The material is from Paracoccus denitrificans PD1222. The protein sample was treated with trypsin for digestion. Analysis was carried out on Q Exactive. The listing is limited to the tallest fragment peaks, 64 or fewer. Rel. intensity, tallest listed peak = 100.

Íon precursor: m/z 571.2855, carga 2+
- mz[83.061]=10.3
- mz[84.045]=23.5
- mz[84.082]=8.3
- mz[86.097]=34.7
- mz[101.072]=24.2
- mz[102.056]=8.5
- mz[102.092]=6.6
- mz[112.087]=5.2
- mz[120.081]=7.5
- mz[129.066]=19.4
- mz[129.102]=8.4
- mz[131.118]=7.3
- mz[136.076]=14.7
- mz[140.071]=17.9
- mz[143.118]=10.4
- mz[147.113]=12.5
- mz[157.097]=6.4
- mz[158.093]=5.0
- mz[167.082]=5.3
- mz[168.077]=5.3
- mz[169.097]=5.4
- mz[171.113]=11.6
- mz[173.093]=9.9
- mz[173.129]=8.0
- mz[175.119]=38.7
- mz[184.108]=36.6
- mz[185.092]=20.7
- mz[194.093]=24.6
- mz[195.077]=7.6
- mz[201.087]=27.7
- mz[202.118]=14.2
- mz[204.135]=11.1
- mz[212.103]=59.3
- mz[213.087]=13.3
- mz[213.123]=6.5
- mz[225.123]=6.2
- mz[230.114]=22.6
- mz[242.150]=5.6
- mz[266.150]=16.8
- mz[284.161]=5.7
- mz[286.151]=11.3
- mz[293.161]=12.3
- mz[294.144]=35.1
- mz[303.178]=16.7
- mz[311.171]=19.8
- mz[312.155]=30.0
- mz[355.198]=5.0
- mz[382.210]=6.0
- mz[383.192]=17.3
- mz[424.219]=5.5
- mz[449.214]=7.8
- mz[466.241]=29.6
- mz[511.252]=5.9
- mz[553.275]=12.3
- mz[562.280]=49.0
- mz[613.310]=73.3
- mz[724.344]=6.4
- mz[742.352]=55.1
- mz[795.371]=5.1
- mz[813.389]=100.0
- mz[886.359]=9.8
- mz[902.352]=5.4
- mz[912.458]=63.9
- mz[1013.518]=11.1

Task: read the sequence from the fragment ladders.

Precursor m/z 571.2855, charge 2+, neutral mass 1140.556 Da.

The y series is read from the C-terminus and starts from water plus a proton (19.018):
y1 175.119: +156.101 = R
y2 303.178: +128.059 = Q
y3 466.241: +163.063 = Y
y4 613.310: +147.069 = F
y5 742.352: +129.042 = E
y6 813.389: +71.037 = A
y7 912.458: +99.069 = V
How far from the last y ion to MH+? 229.11 = perhaps Q + T (order unknown)

So far the sequence reads <gap 229.11>VAEFYQR, with masses in place of the unread parts.

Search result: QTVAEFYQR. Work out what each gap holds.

QT weighs 229.106, for the gap of 229.11.
The whole peptide comes to 1140.556 Da, against 1140.556 measured.

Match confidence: 0.99
Fragment assignments:
m/z 813.39: y6
m/z 613.31: y4
m/z 912.46: y7
m/z 212.10: b2-H2O
m/z 742.35: y5
m/z 562.28: precursor-H2O^2
m/z 175.12: y1
m/z 312.16: b3-NH3
m/z 466.24: y3
m/z 201.09: int(AE)
m/z 101.07: a1
m/z 84.05: Imm-E-H2O
m/z 230.11: b2
m/z 311.17: b3-H2O
m/z 383.19: b4-NH3
m/z 303.18: y2
m/z 136.08: Imm-Y
m/z 202.12: a2
m/z 213.09: b2-NH3
m/z 171.11: int(VA)
m/z 286.15: y2-NH3
m/z 143.12: int(VA-CO)
m/z 173.09: int(AE-CO)
m/z 102.06: Imm-E
m/z 449.21: y3-NH3
m/z 120.08: Imm-F
m/z 724.34: y5-H2O
m/z 382.21: b4-H2O
m/z 511.25: b5-H2O
m/z 112.09: Imm-R-NH3
m/z 158.09: y1-NH3